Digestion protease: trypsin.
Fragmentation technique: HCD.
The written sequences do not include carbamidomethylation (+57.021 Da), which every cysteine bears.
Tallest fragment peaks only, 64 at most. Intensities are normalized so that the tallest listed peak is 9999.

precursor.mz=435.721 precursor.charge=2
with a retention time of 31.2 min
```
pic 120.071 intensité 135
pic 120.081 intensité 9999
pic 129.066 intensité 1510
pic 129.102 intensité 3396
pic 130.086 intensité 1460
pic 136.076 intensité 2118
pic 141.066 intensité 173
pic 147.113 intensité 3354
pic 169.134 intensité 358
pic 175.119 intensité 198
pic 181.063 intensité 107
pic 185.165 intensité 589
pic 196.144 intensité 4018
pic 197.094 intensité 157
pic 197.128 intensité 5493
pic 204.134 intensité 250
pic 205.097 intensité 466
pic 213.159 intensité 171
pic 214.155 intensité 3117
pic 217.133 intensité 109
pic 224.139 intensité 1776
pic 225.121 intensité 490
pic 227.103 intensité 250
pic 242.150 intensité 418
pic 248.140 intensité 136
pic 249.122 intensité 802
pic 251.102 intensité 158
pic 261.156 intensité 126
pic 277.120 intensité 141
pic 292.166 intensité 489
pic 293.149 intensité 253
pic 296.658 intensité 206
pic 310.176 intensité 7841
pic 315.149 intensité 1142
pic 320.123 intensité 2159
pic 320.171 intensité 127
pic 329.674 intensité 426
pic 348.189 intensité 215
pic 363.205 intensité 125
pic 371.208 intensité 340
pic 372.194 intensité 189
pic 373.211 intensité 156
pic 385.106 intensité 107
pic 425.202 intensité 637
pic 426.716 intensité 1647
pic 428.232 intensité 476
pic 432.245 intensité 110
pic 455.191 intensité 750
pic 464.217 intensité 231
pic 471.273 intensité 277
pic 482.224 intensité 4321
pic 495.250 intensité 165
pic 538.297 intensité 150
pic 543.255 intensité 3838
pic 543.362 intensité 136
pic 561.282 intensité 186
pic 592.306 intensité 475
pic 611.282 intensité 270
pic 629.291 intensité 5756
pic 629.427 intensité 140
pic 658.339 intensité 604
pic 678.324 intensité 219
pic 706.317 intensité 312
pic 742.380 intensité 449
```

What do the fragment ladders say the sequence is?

Precursor m/z 435.721, charge 2+, neutral mass 869.427 Da.

y ladder, starting at 19.018 for water plus a proton, read from the C-terminus:
y1 147.113: +128.095 = K
y2 310.176: +163.063 = Y
y3 425.202: +115.026 = D
y4 482.224: +57.022 = G
y5 629.291: +147.067 = F
y6 742.380: +113.089 = L/I
Beyond the last y ion, up to the whole peptide (MH+): 128.05 = Q

We match the spectrum to QIFGDYK, calculated mass 869.428 Da. These steps cannot tell L from I.

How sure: confident
Peak identities: imm(F) (120.081); y(1)-H2O (129.102); y(1)-NH3 (130.086); imm(Y) (136.076); y(1) (147.113); int FG (205.097); a(2) (214.155); b(2)-H2O (224.139); b(2)-NH3 (225.121); b(2) (242.150); y(2)-H2O (292.166); y(2)-NH3 (293.149); y(2) (310.176); y(5)++ (315.149); int FGD (320.123); b(3)-H2O (371.208); b(3)-NH3 (372.194); y(3) (425.202); prec-H2O++ (426.716); b(4)-H2O (428.232); y(4)-H2O (464.217); y(4) (482.224); b(5)-H2O (543.255); y(5)-H2O (611.282); y(5) (629.291); b(6)-H2O (706.317); y(6) (742.380)